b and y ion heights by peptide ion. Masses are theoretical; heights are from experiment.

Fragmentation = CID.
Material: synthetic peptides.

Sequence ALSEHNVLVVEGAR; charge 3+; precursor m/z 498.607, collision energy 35
  [531.289, 999] (y5)
  [482.267, 829] (b9(2+))
  [432.732, 819] (b8(2+))
  [596.322, 649] (b11(2+))
  [630.357, 529] (y6)
  [303.178, 430] (y3)
  [655.347, 430] (y12(2+))
  [432.220, 320] (y4)
  [266.148, 190] (y5(2+))
  [864.457, 190] (b8)
  [963.526, 190] (b9)
  [315.682, 160] (y6(2+))
  [751.373, 130] (b7)
  [376.190, 80] (b7(2+))
  [372.224, 60] (y7(2+))
  [743.441, 60] (y7)
  [624.833, 50] (b12(2+))
  [185.128, 30] (b2)
  [547.309, 30] (y10(2+))
  [175.119, 20] (y1)
  [246.156, 20] (y2)
  [611.831, 20] (y11(2+))
  [660.351, 20] (b13(2+))

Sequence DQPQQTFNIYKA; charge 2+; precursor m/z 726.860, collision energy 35
  [605.317, 999] (y10(2+))
  [1209.626, 220] (y10)
  [682.336, 160] (b11(2+))
  [1072.506, 120] (b9)
  [669.346, 100] (y11(2+))
  [698.310, 100] (b6)
  [1235.569, 90] (b10)
  [608.340, 80] (y5)
  [959.422, 80] (b8)
  [597.263, 70] (b5)
  [856.456, 70] (y7)
  [381.213, 60] (y3)
  [845.379, 60] (b7)
  [984.515, 60] (y8)
  [755.409, 50] (y6)
  [244.093, 40] (b2)
  [494.297, 40] (y4)
  [218.150, 20] (y2)
  [556.790, 20] (y9(2+))
  [1112.573, 20] (y9)
  [469.204, 10] (b4)

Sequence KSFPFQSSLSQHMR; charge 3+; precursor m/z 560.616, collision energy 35
  [776.372, 999] (y13(2+))
  [659.322, 529] (y11(2+))
  [732.856, 300] (y12(2+))
  [658.309, 210] (y5)
  [443.218, 130] (y3)
  [753.364, 80] (b13(2+))
  [571.277, 70] (y4)
  [771.393, 70] (y6)
  [945.457, 70] (y8)
  [537.261, 60] (y9(2+))
  [306.159, 50] (y2)
  [460.255, 50] (b4)
  [473.232, 50] (y8(2+))
  [687.844, 50] (b12(2+))
  [858.425, 50] (y7)
  [175.119, 40] (y1)
  [329.658, 40] (y5(2+))
  [429.716, 40] (y7(2+))
  [455.227, 40] (b8(2+))
  [511.769, 40] (b9(2+))
  [607.324, 40] (b5)
  [735.382, 40] (b6)
  [363.203, 30] (b3)
  [368.195, 30] (b6(2+))
  [386.200, 30] (y6(2+))
  [610.796, 30] (y10(2+))
  [619.314, 30] (b11(2+))
  [909.446, 30] (b8)
  [230.631, 20] (b4(2+))
  [411.711, 20] (b7(2+))
  [555.285, 20] (b10(2+))
  [822.414, 20] (b7)
  [1022.531, 20] (b9)
  [216.134, 10] (b2)
  [222.113, 10] (y3(2+))
  [304.166, 10] (b5(2+))
  [1073.516, 10] (y9)

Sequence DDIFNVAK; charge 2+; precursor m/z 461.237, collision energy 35
  [578.330, 999] (y5)
  [691.414, 420] (y6)
  [344.145, 280] (b3)
  [231.061, 190] (b2)
  [431.261, 190] (y4)
  [346.211, 100] (y6(2+))
  [218.150, 60] (y2)
  [491.214, 50] (b4)
  [317.218, 40] (y3)
  [704.325, 40] (b6)
  [775.362, 40] (b7)
  [147.113, 30] (y1)
  [605.257, 20] (b5)
  [403.724, 10] (y7(2+))

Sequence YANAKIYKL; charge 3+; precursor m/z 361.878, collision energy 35
  [460.782, 999] (y8(2+))
  [425.263, 539] (y7(2+))
  [235.108, 100] (b2)
  [268.676, 70] (y4(2+))
  [423.260, 70] (y3)
  [536.344, 60] (y4)
  [368.242, 30] (y6(2+))
  [420.188, 30] (b4)
  [132.102, 20] (y1)
  [274.645, 20] (b5(2+))
  [349.151, 20] (b3)
  [476.766, 20] (b8(2+))
  [548.283, 20] (b5)
  [260.197, 10] (y2)
  [332.723, 10] (y5(2+))

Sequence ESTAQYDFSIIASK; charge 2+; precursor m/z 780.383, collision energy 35
  [1043.541, 999] (y9)
  [418.266, 639] (y4)
  [880.477, 519] (y8)
  [1171.599, 370] (y10)
  [765.451, 270] (y7)
  [1142.500, 260] (b10)
  [305.182, 230] (y3)
  [1255.584, 210] (b11)
  [618.382, 200] (y6)
  [672.346, 190] (y12(2+))
  [531.350, 130] (y5)
  [1242.636, 110] (y11)
  [1326.621, 90] (b12)
  [517.225, 80] (b5)
  [1029.416, 80] (b9)
  [234.145, 70] (y2)
  [680.289, 70] (b6)
  [942.384, 60] (b8)
  [586.303, 50] (y10(2+))
  [795.316, 50] (b7)
  [1413.653, 40] (b13)
  [389.167, 30] (b4)
  [621.822, 30] (y11(2+))
  [715.862, 30] (y13(2+))
  [318.130, 20] (b3)
  [1343.684, 20] (y12)

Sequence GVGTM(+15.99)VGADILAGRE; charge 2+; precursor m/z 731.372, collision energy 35
  [901.474, 999] (y9)
  [702.861, 619] (y14(2+))
  [432.220, 544] (y4)
  [545.304, 519] (y5)
  [658.388, 430] (y6)
  [361.183, 367] (y3)
  [1000.542, 367] (y10)
  [657.845, 354] (b14(2+))
  [773.415, 316] (y7)
  [1030.524, 303] (b11)
  [653.327, 253] (y13(2+))
  [917.440, 240] (b10)
  [1101.561, 240] (b12)
  [844.452, 215] (y8)
  [1147.578, 190] (y11)
  [561.270, 164] (b6)
  [689.329, 164] (b8)
  [624.816, 139] (y12(2+))
  [574.292, 126] (y11(2+))
  [618.292, 126] (b7)
  [804.356, 101] (b9)
  [304.162, 63] (y2)
  [462.202, 63] (b5)
  [1158.582, 51] (b13)
  [315.166, 38] (b4)
  [451.241, 38] (y9(2+))
  [500.775, 25] (y10(2+))
  [1305.647, 25] (y13)
  [387.211, 13] (y7(2+))

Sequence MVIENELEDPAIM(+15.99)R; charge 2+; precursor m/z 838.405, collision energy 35
  [603.328, 999] (y5)
  [718.355, 749] (y6)
  [1073.482, 470] (b9)
  [960.482, 440] (y8)
  [847.398, 290] (y7)
  [958.455, 250] (b8)
  [723.351, 230] (y12(2+))
  [1203.567, 230] (y10)
  [829.412, 220] (b7)
  [716.328, 190] (b6)
  [1332.610, 140] (y11)
  [1354.656, 130] (b12)
  [322.154, 120] (y2)
  [1089.525, 120] (y9)
  [435.238, 80] (y3)
  [473.243, 60] (b4)
  [587.286, 60] (b5)
  [1241.572, 60] (b11)
  [1501.691, 40] (b13)
  [344.200, 30] (b3)
  [602.287, 30] (y10(2+))
  [1445.694, 30] (y12)
  [506.276, 20] (y4)
  [666.809, 20] (y11(2+))
  [772.885, 20] (y13(2+))

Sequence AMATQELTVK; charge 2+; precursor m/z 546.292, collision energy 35
  [889.499, 999] (y8)
  [818.462, 360] (y7)
  [717.414, 280] (y6)
  [347.229, 250] (y3)
  [203.085, 210] (b2)
  [445.253, 210] (y8(2+))
  [589.356, 170] (y5)
  [745.355, 170] (b7)
  [510.773, 150] (y9(2+))
  [460.313, 140] (y4)
  [503.228, 120] (b5)
  [274.122, 100] (b3)
  [945.471, 100] (b9)
  [375.170, 80] (b4)
  [632.271, 70] (b6)
  [246.181, 60] (y2)
  [846.403, 60] (b8)
  [359.211, 30] (y6(2+))
  [409.735, 30] (y7(2+))
  [295.181, 10] (y5(2+))

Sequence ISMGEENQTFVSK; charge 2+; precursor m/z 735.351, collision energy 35
  [1138.537, 999] (y10)
  [1236.557, 559] (b11)
  [952.473, 519] (y8)
  [823.431, 400] (y7)
  [581.329, 380] (y5)
  [333.213, 300] (y3)
  [480.282, 300] (y4)
  [1137.488, 280] (b10)
  [647.271, 220] (b6)
  [709.388, 220] (y6)
  [234.145, 200] (y2)
  [889.372, 200] (b8)
  [990.420, 200] (b9)
  [332.164, 180] (b3)
  [1081.516, 160] (y9)
  [518.228, 140] (b5)
  [1323.589, 140] (b12)
  [678.809, 80] (y12(2+))
  [761.313, 80] (b7)
  [635.293, 60] (y11(2+))
  [389.185, 40] (b4)
  [476.740, 40] (y8(2+))
  [541.262, 40] (y9(2+))
  [569.772, 40] (y10(2+))

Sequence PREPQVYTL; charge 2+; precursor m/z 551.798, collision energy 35
  [486.251, 999] (b8(2+))
  [707.383, 619] (b6)
  [870.447, 579] (b7)
  [233.150, 320] (y2)
  [435.727, 300] (b7(2+))
  [495.281, 260] (y4)
  [503.272, 250] (y8(2+))
  [396.213, 220] (y3)
  [608.315, 170] (b5)
  [354.195, 100] (b6(2+))
  [383.204, 80] (b3)
  [720.393, 70] (y6)
  [971.495, 70] (b8)
  [254.161, 60] (b2)
  [849.435, 40] (y7)
  [480.257, 20] (b4)
  [304.661, 10] (b5(2+))

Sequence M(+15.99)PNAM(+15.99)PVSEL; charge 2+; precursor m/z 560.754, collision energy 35
  [773.332, 999] (b7)
  [544.298, 903] (y5)
  [430.175, 787] (b4)
  [577.211, 557] (b5)
  [348.177, 500] (y3)
  [447.245, 384] (y4)
  [989.407, 384] (b9)
  [860.364, 365] (b8)
  [261.145, 173] (y2)
  [245.095, 96] (b2)
  [876.413, 58] (y8)
  [359.138, 38] (b3)
  [691.333, 38] (y6)

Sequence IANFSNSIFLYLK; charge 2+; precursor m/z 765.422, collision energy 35
  [1084.604, 999] (y9)
  [997.572, 420] (y8)
  [683.413, 410] (y5)
  [673.361, 370] (y11(2+))
  [423.260, 300] (y3)
  [1231.672, 280] (y10)
  [883.529, 250] (y7)
  [536.344, 210] (y4)
  [1345.715, 200] (y11)
  [796.497, 160] (y6)
  [1107.583, 140] (b10)
  [1270.647, 140] (b11)
  [446.240, 110] (b4)
  [260.197, 90] (y2)
  [299.171, 90] (b3)
  [708.880, 80] (y12(2+))
  [994.499, 70] (b9)
  [1383.731, 70] (b12)
  [847.431, 60] (b8)
  [533.272, 50] (b5)
  [647.315, 50] (b6)
  [734.347, 40] (b7)
  [616.340, 30] (y10(2+))
  [1416.752, 30] (y12)

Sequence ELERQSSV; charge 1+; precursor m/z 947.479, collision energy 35
  [818.437, 999] (y7)
  [576.310, 909] (y5)
  [830.400, 749] (b7)
  [528.278, 390] (b4)
  [743.368, 130] (b6)
  [656.336, 80] (b5)
  [705.353, 80] (y6)
  [372.177, 30] (b3)
  [420.209, 30] (y4)